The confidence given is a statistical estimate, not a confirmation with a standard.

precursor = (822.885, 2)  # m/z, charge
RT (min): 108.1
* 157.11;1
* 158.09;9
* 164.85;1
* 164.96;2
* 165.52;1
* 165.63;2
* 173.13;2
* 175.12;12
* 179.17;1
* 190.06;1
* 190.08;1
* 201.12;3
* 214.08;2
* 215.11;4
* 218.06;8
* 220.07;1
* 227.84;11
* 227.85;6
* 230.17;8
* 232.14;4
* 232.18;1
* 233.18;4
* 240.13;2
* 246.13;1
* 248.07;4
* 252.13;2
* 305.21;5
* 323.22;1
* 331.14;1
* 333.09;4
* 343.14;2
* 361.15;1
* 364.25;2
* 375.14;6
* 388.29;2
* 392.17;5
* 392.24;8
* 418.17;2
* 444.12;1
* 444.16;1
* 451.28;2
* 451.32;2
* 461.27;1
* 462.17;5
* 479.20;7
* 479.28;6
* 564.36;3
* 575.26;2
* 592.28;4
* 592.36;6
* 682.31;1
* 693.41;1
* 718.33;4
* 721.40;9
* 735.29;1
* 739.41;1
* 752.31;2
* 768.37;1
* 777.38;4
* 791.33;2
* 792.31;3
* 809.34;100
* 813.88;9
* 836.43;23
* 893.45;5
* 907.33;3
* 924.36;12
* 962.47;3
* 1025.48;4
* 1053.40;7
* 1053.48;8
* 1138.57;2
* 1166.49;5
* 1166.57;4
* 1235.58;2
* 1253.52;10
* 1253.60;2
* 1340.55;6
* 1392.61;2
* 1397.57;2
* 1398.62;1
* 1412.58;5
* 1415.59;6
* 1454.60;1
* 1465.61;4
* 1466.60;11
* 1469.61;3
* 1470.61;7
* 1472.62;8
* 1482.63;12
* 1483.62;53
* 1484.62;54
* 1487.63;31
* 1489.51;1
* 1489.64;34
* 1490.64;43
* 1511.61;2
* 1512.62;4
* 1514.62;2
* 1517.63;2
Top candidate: [TMTpro]-SSLEDGC[Carbamidomethyl]LSC[Carbamidomethyl]GR - very strong, 99%
Modified residues: a TMTpro tag on the N-terminus, carbamidomethylation on C7 and carbamidomethylation on C10
Explained intensity: 48%
Cleavages seen: 11 of 11
Protein match: DNA (cytosine-5)-methyltransferase 3B (DNMT3B, Q9UBC3)
Position in protein: 429-440
Organism: Homo sapiens
Precursor neutral mass: 1643.755 Da
Order not fixed by the main ion series: none
Fragment ions:
157.11: y1-H2O
158.09: y1-NH3
173.13: internal SL-CO
175.12: y1
190.06: internal GC[Carbamidomethyl]-CO
201.12: internal SL
215.11: y2-NH3
218.06: internal GC[Carbamidomethyl]
220.07: internal SC[Carbamidomethyl]-CO
232.14: y2
248.07: internal SC[Carbamidomethyl]
305.21: whole tag
331.14: internal GC[Carbamidomethyl]L
333.09: internal DGC[Carbamidomethyl]
343.14: internal C[Carbamidomethyl]LS-H2O
361.15: internal C[Carbamidomethyl]LS
364.25: a1
375.14: y3-NH3
392.17: y3
392.24: b1
418.17: internal GC[Carbamidomethyl]LS
451.28: a2
461.27: b2-H2O
462.17: y4-NH3
479.20: y4
479.28: b2
564.36: a3
575.26: y5-NH3
592.28: y5
592.36: b3
693.41: a4
721.40: b4
735.29: y6-NH3
752.31: y6
791.33: y7-H2O
792.31: y7-NH3
809.34: y7
813.88: precursor-H2O²⁺
836.43: b5
893.45: b6
907.33: y8-NH3
924.36: y8
1025.48: a7
1053.40: y9
1053.48: b7
1138.57: a8
1166.49: y10
1166.57: b8
1235.58: b9-H2O
1253.52: y11
1253.60: b9

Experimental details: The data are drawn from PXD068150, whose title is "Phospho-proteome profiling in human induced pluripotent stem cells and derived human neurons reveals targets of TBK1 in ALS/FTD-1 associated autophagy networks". This one is from Homo sapiens. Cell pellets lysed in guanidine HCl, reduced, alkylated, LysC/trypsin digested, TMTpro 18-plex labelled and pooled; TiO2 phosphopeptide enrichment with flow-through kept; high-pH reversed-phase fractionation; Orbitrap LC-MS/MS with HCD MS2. The sample: method: TMTpro 18-plex, Orbitrap HCD MS2. The proteins had been digested by trypsin. How were the ions fragmented? By HCD.